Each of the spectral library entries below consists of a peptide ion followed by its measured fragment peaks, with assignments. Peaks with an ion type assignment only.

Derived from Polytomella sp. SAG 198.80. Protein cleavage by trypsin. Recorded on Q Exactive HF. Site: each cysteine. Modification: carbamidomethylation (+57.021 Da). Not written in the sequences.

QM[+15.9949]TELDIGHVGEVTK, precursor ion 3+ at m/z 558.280
110.072(10.77%) (imm(H))
129.102(19.09%) (y1-H2O)
130.087(7.63%) (y1-NH3)
147.113(11.00%) (y1)
248.161(14.90%) (y2)
259.075(10.10%) (b2-NH3)
286.141(6.06%) (internal-DIG)
294.158(4.27%) (internal-GHV)
347.230(8.60%) (y3)
360.123(8.74%) (b3-NH3)
385.212(22.07%) (y7++)
413.725(23.99%) (y8++)
470.268(14.64%) (y9++)
527.788(29.89%) (y10++)
533.295(46.58%) (y5)
584.320(22.75%) (y11++)
632.362(67.00%) (y6)
716.293(46.12%) (b6-H2O)
826.445(100.00%) (y8)
Estimated confidence: secure

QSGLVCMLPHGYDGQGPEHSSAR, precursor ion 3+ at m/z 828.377
110.071(1.01%) (imm(H))
175.119(3.56%) (y1)
216.098(1.96%) (b2)
235.119(2.04%) (internal-PH)
255.109(1.26%) (b3-H2O)
258.145(1.68%) (internal-SGL)
260.106(1.10%) (internal-VC)
273.118(1.71%) (b3)
292.078(1.99%) (internal-CM)
358.208(1.41%) (a4)
368.194(2.60%) (b4-H2O)
369.176(5.02%) (b4-NH3)
386.204(1.86%) (b4)
391.144(1.75%) (internal-VCM)
405.162(2.11%) (internal-CML)
420.218(5.82%) (y4)
468.246(4.42%) (b5-NH3)
485.266(2.09%) (b5)
513.242(2.89%) (y10++)
557.274(9.24%) (y5)
570.230(3.37%) (internal-PHGYD)
628.278(3.38%) (b6-NH3)
680.801(6.20%) (y13++)
749.326(26.06%) (y14++)
783.377(12.50%) (y7)
788.845(17.15%) (y15-H2O++)
797.851(77.90%) (y15++)
840.394(22.59%) (y8)
854.395(13.09%) (y16++)
999.929(40.94%) (y18++)
1025.475(49.28%) (y10)
1049.467(22.01%) (y19++)
1140.504(22.57%) (y11)
1303.565(23.24%) (y12)
1360.588(76.71%) (y13)
1497.653(23.43%) (y14)
1594.705(100.00%) (y15)
Estimated confidence: secure

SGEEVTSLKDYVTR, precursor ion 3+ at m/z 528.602
136.076(10.10%) (imm(Y))
175.119(10.30%) (y1)
375.234(5.55%) (y3)
430.266(4.25%) (internal-TSLK)
538.297(13.60%) (y4)
541.795(16.98%) (y9++)
647.347(100.00%) (y11-NH3++)
653.323(28.52%) (y5)
655.847(4.27%) (y11++)
781.422(44.68%) (y6)
894.493(14.05%) (y7)
981.526(16.82%) (y8)
1082.572(30.05%) (y9)
Estimated confidence: secure

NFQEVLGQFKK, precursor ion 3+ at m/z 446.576
120.080(23.05%) (imm(F))
129.102(18.73%) (y1-H2O)
147.112(9.97%) (y1)
234.122(20.36%) (a2)
245.091(6.06%) (b2-NH3)
262.117(27.32%) (b2)
275.206(7.11%) (y2)
333.153(35.72%) (internal-GQF)
360.721(9.80%) (y6++)
422.274(19.49%) (y3)
465.767(6.63%) (y8-H2O++)
519.215(9.38%) (b4)
529.799(9.60%) (y9-H2O++)
530.289(14.34%) (y9-NH3++)
550.327(7.17%) (y4)
607.351(100.00%) (y5)
720.434(79.88%) (y6)
819.500(26.15%) (y7)
948.544(22.03%) (y8)
Estimated confidence: secure